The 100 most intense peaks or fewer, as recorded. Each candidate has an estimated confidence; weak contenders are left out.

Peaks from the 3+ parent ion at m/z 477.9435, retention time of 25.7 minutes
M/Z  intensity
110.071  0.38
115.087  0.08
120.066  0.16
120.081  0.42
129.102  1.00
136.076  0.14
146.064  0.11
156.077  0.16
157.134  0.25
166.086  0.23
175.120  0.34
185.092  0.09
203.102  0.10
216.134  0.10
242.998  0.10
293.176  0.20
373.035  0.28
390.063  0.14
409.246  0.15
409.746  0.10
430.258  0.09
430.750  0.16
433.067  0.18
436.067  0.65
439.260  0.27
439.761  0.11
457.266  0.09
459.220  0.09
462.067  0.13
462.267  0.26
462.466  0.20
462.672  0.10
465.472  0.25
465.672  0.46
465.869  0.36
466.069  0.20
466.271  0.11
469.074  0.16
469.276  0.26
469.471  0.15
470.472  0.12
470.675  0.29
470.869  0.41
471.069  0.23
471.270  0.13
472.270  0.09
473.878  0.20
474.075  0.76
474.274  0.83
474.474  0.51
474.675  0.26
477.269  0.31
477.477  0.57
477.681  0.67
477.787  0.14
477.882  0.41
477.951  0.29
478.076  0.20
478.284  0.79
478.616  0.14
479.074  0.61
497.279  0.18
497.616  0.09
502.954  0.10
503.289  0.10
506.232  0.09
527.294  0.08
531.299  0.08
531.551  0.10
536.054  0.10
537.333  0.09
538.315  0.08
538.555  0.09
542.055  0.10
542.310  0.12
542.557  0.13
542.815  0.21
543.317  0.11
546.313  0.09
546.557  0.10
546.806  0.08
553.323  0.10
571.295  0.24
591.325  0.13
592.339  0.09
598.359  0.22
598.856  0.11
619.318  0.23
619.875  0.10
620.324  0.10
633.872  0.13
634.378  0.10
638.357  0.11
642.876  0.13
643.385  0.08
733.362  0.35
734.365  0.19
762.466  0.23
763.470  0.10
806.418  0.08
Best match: GRTGQAVAVRAKAF 90%
Formula: C62H106N22O17; Calculated mass: 1430.8106 Da; Share of listed intensity explained: 8%; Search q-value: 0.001; Protein match: C-terminal-binding protein 2 (CTBP2, P56545); Protein positions: 189-202; Protein's organism: Homo sapiens; Precursor neutral mass: 1430.809 Da
Identified fragments: 166.086 y1, 762.466 y7, 571.295 b6, 598.359 b12(2+), 633.872 b13(2+), 120.081 imm(F), 598.856 b12(2+) 13C, 634.378 b13(2+) 13C, 763.470 y7 13C

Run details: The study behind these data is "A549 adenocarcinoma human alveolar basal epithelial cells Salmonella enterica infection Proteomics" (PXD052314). Species in the dataset: Escherichia coli and Homo sapiens. Recorded for this sample: strain: A549; material: cells. Prep note: protease digestion skipped. Mass spectrometer Orbitrap Exploris 480, fragmentation HCD.